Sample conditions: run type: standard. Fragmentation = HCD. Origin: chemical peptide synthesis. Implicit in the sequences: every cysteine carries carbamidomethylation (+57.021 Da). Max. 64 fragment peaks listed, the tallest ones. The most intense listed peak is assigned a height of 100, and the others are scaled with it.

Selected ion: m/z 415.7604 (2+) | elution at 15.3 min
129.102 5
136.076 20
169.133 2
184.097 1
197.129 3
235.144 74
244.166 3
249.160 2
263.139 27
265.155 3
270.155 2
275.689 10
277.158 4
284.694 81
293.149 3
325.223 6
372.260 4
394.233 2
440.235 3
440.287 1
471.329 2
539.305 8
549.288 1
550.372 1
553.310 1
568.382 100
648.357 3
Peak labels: 244.17 (y2 +PK) | 372.26 (y3 +K) | 471.33 (y4 +V) | 568.38 (y5 +P) | 284.69 (y5^2) | 263.14 (b2 +YV) | 129.10 (y1-H2O) | 235.14 (a2) | 169.13 (int. VP-CO) | 197.13 (int. VP) | 325.22 (int. PVK) | 136.08 (immonium Y)
Likeliest peptide: YVPVKPK 95%
Modifications: none; Chemical formula: C41H67N9O9; Theoretical neutral mass: 829.5062 Da; Share of listed intensity explained: 88%; Observed mass: 829.506 Da; Residues whose order the peaks leave open: Y1-V2, P6-K7